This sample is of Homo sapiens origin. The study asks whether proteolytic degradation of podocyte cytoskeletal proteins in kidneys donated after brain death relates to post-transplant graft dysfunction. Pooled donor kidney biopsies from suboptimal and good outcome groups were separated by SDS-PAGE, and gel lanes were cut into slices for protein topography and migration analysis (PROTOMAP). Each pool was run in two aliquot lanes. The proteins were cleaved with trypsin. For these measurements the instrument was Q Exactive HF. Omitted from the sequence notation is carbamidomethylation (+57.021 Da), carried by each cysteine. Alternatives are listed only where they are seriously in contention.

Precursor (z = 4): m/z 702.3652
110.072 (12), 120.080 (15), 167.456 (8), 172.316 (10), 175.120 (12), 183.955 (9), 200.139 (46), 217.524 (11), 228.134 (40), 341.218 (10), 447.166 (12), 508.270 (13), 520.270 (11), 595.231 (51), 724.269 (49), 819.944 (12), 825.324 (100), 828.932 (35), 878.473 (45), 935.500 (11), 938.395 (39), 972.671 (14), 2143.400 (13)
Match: NLLNEKNHGVLHTSVVLLTEMCER
Conf.: 0.90
Alternatives: none
Mods: only the fixed ones | Precursor mass error: +1.8 ppm | Bond coverage: 9 of 23 | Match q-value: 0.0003 | Source protein: AP-1 complex subunit gamma-1 (AP1G1, O43747) | Protein positions: 181-204 | Precursor neutral mass: 2805.432 Da | Residues the ladder does not order: N1-L2, N4-V15, M21-E23
Annotated peaks:
imm. H	110.072
y1	175.120
a2	200.139
b2	228.134
b3	341.218
y3-NH3	447.166
y4	595.231
y5	724.269
b15-H2O++	819.944
y6	825.324
b15++	828.932
b16++	878.473
y7	938.395